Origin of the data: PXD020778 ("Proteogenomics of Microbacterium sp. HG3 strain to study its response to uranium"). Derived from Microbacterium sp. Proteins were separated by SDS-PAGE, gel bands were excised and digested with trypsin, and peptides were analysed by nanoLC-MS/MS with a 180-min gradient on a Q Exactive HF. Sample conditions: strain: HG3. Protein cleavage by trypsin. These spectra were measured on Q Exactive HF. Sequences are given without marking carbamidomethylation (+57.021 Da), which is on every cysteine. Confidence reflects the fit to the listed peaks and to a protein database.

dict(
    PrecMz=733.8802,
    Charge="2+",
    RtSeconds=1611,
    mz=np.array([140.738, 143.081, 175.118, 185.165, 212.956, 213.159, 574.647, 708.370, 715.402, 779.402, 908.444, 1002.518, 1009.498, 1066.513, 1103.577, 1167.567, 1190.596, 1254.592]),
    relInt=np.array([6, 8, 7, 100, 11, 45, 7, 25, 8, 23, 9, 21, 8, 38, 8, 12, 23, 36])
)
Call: LVSTGTEATM[Oxidation]TAIR
ID confidence: confident, 99%
Molecular formula: C60H107N17O23S
Precursor mass error: +0.8 ppm
Assigned peaks: 175.12 [y1], 185.17 [a2], 213.16 [b2], 708.37 [y6], 715.40 [y7-CH4SO], 779.40 [y7], 908.44 [y8], 1002.52 [y10-CH4SO], 1009.50 [y9], 1066.51 [y10], 1167.57 [y11], 1190.60 [y12-CH4SO], 1254.59 [y12]